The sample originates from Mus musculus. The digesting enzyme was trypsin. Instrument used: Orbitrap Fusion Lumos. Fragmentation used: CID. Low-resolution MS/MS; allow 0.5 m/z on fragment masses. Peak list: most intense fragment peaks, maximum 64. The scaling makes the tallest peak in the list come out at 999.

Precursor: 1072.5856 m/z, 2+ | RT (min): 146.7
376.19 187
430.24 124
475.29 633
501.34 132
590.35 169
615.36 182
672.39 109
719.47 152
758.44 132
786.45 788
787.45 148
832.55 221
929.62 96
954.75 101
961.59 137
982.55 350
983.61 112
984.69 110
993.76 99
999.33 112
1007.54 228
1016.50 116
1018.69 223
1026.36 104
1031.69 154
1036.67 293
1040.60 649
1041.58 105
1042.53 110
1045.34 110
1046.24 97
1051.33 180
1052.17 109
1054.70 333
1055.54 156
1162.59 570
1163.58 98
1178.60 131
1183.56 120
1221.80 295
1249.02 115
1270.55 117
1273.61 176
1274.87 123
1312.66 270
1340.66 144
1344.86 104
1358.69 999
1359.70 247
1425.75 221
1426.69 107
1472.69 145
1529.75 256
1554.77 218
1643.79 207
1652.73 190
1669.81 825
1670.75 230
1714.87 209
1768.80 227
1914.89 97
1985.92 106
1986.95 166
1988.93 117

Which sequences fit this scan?
#1 [TMT6plex]-SIANGNPVSNELEDVK[TMT6plex] | high, 99%

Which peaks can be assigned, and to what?
376.19 y1
475.29 y2
590.35 y3
719.47 y4
832.55 y5
961.59 y6
1162.59 y8
1358.69 y10
1472.69 y11
1529.75 y12
1643.79 y13
1714.87 y14
430.24 b2
501.34 b3
615.36 b4
672.39 b5
786.45 b6
982.55 b8
1183.56 b10
1312.66 b11
1425.75 b12
1554.77 b13
1669.81 b14
1768.80 b15
1340.66 y10-H2O
1652.73 b14-NH3
758.44 a6
787.45 b6 M+1
983.61 b8 M+1
1163.58 y8 M+1
1359.70 y10 M+1
1426.69 b12 M+1
1670.75 b14 M+1